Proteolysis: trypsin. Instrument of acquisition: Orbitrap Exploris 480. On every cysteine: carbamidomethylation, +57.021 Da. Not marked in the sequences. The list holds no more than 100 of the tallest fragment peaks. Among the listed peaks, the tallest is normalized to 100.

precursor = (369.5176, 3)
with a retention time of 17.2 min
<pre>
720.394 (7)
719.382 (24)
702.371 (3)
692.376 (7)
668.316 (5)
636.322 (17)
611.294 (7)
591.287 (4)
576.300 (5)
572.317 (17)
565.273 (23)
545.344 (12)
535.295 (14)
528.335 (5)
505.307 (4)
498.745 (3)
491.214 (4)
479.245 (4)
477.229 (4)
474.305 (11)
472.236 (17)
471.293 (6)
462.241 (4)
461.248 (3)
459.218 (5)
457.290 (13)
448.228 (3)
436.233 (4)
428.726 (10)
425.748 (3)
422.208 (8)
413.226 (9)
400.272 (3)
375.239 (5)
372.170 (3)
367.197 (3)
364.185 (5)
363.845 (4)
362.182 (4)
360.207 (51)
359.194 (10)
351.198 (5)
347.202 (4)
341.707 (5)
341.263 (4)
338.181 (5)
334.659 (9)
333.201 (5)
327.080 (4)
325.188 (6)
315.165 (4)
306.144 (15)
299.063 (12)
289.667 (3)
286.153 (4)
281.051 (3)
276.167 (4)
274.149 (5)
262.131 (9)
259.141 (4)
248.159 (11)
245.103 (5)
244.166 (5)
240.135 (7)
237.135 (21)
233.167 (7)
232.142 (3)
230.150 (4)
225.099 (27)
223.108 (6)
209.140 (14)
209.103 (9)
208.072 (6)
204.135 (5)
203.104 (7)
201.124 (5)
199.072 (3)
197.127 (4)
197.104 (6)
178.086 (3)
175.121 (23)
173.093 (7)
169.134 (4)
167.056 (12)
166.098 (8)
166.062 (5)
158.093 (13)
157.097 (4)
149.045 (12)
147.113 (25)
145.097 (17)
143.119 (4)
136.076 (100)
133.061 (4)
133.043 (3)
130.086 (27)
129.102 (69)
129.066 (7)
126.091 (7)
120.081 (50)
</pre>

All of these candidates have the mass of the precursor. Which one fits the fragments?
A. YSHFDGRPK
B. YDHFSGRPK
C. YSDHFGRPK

Pick A, YSHFDGRPK.

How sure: 99%
Peak assignments: y1 at 147.113, y2 at 244.166, y3 at 400.272, y4 at 457.290, y5 at 572.317, y6 at 719.382, y7^2 at 428.726, y7^3 at 286.153, y8^2 at 472.236, y8^3 at 315.165, y1-H2O at 129.102, y1-NH3 at 130.086, a2 at 223.108, parent-NH3^3 at 363.845, internal-SHF at 372.170, Imm-F at 120.081, Imm-Y at 136.076